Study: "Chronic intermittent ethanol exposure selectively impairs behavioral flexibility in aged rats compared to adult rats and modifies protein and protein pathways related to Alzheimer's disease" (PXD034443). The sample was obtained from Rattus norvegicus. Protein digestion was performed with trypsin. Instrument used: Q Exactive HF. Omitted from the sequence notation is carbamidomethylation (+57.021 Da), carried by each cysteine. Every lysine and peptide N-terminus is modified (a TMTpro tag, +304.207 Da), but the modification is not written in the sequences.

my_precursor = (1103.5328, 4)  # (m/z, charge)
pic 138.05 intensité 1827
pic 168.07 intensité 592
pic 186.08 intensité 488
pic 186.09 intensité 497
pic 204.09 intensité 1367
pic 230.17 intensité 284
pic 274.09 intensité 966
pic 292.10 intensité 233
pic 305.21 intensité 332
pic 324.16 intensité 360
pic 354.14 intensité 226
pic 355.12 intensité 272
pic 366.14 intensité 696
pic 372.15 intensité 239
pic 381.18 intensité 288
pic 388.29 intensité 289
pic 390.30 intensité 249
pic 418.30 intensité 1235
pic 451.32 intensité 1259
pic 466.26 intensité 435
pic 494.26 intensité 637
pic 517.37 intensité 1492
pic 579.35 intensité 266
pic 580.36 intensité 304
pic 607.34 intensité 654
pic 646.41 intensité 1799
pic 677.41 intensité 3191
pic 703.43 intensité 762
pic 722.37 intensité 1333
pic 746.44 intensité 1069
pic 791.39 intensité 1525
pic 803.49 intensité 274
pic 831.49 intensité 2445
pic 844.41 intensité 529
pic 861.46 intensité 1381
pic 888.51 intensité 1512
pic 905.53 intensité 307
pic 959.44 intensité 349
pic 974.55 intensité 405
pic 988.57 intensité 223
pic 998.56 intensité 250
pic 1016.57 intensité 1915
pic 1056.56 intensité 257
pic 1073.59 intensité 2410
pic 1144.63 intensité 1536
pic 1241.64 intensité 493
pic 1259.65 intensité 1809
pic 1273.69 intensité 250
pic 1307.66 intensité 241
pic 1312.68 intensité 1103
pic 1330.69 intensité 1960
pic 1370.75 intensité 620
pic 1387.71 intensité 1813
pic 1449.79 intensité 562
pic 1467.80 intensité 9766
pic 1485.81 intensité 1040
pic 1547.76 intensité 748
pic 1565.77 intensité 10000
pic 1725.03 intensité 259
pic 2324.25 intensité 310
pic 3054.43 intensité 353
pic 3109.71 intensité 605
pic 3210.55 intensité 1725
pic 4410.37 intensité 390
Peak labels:
- 451.32: y1 +K
- 580.36: y2 +E
- 677.41: y3 +P
- 844.41: y4 +S(ph)
- 959.44: y5 +D
- 1565.77: y11
- 418.30: b1 +I
- 517.37: b2 +V
- 646.41: b3 +E
- 703.43: b4 +G
- 831.49: b5 +Q
- 888.51: b6 +G
- 1016.57: b7 +Q
- 1073.59: b8 +G
- 1144.63: b9 +A
- 1259.65: b10 +D
- 1330.69: b11 +A
- 1387.71: b12 +G
- 746.44: y4-H3PO4
- 861.46: y5-H3PO4
- 974.55: y6-H3PO4
- 1273.69: y9-H3PO4
- 1370.75: y10-H3PO4
- 1467.80: y11-H3PO4
- 1547.76: y11-H2O
- 998.56: b7-H2O
- 1056.56: b8-NH3
- 1241.64: b10-H2O
- 1312.68: b11-H2O
- 390.30: a1
- 803.49: a5
- 988.57: a7
- 186.09: int GQ
- 324.16: int PPE
- 372.15: int EGQG
- 381.18: int PPEG
- 494.26: int PPEGL
- 607.34: int PPEGLL
- 305.21: cleaved tag
Ranking:
1. IVEGQGQGADAGPSADEVNNNTCSAVPPEGLLDS(ph)PEK (0.99)
Formula: C169[13C]14H295N46[15N]4O71PS
Monoisotopic mass: 4410.0820 Da
Precursor mass error: +4.6 ppm
Matched intensity: 77%
Taxon: Rattus norvegicus
Neutral mass: 4410.102 Da
Order taken from the database: P13-V26, P27-L32